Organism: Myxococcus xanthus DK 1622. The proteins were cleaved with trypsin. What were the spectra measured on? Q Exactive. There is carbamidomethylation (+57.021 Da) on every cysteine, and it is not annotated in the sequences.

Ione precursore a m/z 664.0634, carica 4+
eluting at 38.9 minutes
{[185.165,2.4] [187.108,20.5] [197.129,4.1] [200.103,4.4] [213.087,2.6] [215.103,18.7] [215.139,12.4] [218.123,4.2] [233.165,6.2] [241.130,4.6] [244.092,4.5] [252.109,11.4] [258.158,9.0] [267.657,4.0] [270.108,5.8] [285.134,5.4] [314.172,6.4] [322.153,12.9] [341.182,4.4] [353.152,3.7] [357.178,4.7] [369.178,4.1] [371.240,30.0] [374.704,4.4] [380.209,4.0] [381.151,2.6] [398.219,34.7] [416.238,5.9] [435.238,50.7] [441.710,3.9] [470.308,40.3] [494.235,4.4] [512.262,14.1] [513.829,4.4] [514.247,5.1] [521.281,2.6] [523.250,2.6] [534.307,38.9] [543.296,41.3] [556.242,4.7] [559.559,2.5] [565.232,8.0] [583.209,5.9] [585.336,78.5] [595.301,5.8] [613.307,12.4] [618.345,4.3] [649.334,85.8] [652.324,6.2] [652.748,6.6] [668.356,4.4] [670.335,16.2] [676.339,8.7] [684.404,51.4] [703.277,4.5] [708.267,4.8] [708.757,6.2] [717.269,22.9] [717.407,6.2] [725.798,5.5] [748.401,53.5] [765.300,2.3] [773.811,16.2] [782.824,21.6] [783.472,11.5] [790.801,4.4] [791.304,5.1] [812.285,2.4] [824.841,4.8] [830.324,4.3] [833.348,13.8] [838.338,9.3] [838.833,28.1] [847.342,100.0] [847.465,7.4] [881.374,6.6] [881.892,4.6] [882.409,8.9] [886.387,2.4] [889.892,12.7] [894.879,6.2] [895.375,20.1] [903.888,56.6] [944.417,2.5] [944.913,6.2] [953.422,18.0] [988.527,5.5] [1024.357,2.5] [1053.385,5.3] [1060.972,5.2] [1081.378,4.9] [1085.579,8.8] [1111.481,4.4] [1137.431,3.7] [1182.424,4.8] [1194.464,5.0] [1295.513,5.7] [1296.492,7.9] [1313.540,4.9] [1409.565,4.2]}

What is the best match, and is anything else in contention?
IFHNTGPDNDSDHNELVVDVLM[+15.9949]R
Chance of being right: 99%

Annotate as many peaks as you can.
m/z 187.108: internal VD-CO
m/z 213.087: internal PD
m/z 215.103: internal VD
m/z 218.123: y3++
m/z 233.165: a2
m/z 244.092: internal NE
m/z 252.109: internal HN
m/z 258.158: y2-CH4SO
m/z 267.657: y4++
m/z 270.108: internal GPD
m/z 285.134: internal FH
m/z 314.172: internal VVD
m/z 322.153: y2
m/z 357.178: internal NEL
m/z 371.240: y3-CH4SO
m/z 374.704: y6++
m/z 380.209: b3-H2O
m/z 381.151: internal HNE
m/z 398.219: b3
m/z 435.238: y3
m/z 441.710: b8++
m/z 470.308: y4-CH4SO
m/z 494.235: internal HNEL
m/z 512.262: b4
m/z 534.307: y4
m/z 556.242: b10++
m/z 565.232: b15+++
m/z 585.336: y5-CH4SO
m/z 595.301: b5-H2O
m/z 613.307: b5
m/z 649.334: y5
m/z 652.324: b6-H2O
m/z 670.335: b6
m/z 684.404: y6-CH4SO
m/z 725.798: b13++
m/z 748.401: y6
m/z 782.824: b14++
m/z 783.472: y7-CH4SO
m/z 838.338: b15-H2O++
m/z 838.833: b15-NH3++
m/z 847.342: b15++
m/z 847.465: y7
m/z 882.409: b8
m/z 894.879: b16-H2O++
m/z 895.375: b16-NH3++
m/z 903.888: b16++
m/z 944.417: b17-H2O++
m/z 944.913: b17-NH3++
m/z 953.422: b17++
m/z 1111.481: b10
m/z 1313.540: b12

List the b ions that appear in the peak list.
b3, b4, b5, b6, b8, b10, b12, b13, b14, b15, b16 and b17.

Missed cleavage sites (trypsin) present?
It has none.